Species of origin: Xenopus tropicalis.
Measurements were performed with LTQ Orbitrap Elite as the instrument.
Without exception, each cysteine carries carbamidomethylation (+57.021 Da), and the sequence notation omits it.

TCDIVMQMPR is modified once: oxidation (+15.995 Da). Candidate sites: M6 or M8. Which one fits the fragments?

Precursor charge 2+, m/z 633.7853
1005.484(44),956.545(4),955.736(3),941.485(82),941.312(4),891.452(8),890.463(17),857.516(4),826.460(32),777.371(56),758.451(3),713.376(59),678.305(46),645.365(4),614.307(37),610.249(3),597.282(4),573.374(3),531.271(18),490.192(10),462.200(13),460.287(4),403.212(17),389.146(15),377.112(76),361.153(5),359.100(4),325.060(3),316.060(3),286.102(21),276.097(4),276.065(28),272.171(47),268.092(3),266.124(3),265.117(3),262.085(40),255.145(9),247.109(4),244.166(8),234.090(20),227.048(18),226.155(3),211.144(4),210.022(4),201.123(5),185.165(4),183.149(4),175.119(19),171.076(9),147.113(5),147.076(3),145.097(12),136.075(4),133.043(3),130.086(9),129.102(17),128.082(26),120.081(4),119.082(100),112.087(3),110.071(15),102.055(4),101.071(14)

On the basis of y3 at 403.212 and y4 at 531.271, the site that fits is M6, not M8. The modification lies on M6, hence TCDIVM[Oxidation]QMPR.

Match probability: 99%
Peak annotations: y1 +R (175.12), y2 +P (272.17), y3 +M (403.21), y4 +Q (531.27), y5 +M[Oxidation] (678.31), y6 +V (777.37), y7 +I (890.46), y8 +D (1005.48), b2 +TC (262.09), b3 +D (377.11), b4 +I (490.19), y2-NH3 (255.15), y5-CH4SO (614.31), y6-CH4SO (713.38), y7-CH4SO (826.46), y8-CH4SO (941.49), b3-H2O (359.10), a2 (234.09), a4 (462.20), int(VM[Oxidation]) (247.11), int(CD) (276.07), int(M[Oxidation]Q) (276.10), int(CDI) (389.15), imm(Q) (101.07), imm(R-NH3) (112.09), imm(C(cam)) (133.04), y7 iso1 (891.45)